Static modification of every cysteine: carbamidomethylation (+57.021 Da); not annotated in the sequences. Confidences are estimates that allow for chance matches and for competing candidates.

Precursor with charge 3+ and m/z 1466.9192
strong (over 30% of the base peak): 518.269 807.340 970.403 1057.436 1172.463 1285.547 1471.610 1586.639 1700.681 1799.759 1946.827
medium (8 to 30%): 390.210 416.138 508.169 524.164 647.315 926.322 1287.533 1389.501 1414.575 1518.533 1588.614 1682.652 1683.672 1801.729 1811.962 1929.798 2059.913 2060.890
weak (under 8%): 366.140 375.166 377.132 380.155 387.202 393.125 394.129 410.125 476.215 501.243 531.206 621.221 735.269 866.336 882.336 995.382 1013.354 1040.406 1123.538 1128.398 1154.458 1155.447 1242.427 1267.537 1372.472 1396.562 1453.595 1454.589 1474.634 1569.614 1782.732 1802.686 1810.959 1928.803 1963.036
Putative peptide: MMM(+15.99)NPSSMSDNFESGTSDTSWLFVNDGELDSYCEQNTR (weak); or MM(+15.99)MNPSSMSDNFESGTSDTSWLFVNDGELDSYCEQNTR (very weak); or MMMNPSSM(+15.99)SDNFESGTSDTSWLFVNDGELDSYCEQNTR (very weak); or M(+15.99)MMNPSSMSDNFESGTSDTSWLFVNDGELDSYCEQNTR (very weak)
Source protein: Reelin (DPMN_131701, A0A9D4FR46)
Species: Dreissena polymorpha
Measured neutral mass: 4397.736 Da
Interpreted peaks for the first candidate: [(375.166, "internal-TSW"), (387.202, "internal-SWL"), (390.210, "y3"), (393.125, "internal-MM(+15.99)N"), (410.125, "b3"), (416.138, "internal-NDGE"), (476.215, "internal-FVND"), (501.243, "y4-17"), (518.269, "y4"), (524.164, "b4"), (621.221, "b5"), (647.315, "y5"), (807.340, "y6"), (926.322, "b8"), (970.403, "y7"), (1013.354, "b9"), (1040.406, "y8-17"), (1057.436, "y8"), (1128.398, "b10"), (1154.458, "y9-18"), (1155.447, "y9-17"), (1172.463, "y9"), (1242.427, "b11"), (1267.537, "y10-18"), (1285.547, "y10"), (1372.472, "b12-17"), (1389.501, "b12"), (1396.562, "y11-18"), (1414.575, "y11"), (1453.595, "y12-18"), (1454.589, "y12-17"), (1471.610, "y12"), (1518.533, "b13"), (1569.614, "y13-17"), (1586.639, "y13"), (1682.652, "y14-18"), (1683.672, "y14-17"), (1700.681, "y14"), (1782.732, "y15-17"), (1799.759, "y15"), (1928.803, "y16-18"), (1929.798, "y16-17"), (1946.827, "y16"), (2059.913, "y17")]

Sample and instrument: Species sampled: Dreissena polymorpha. Protein digestion was performed with trypsin. The mass spectrometer was Q Exactive HF.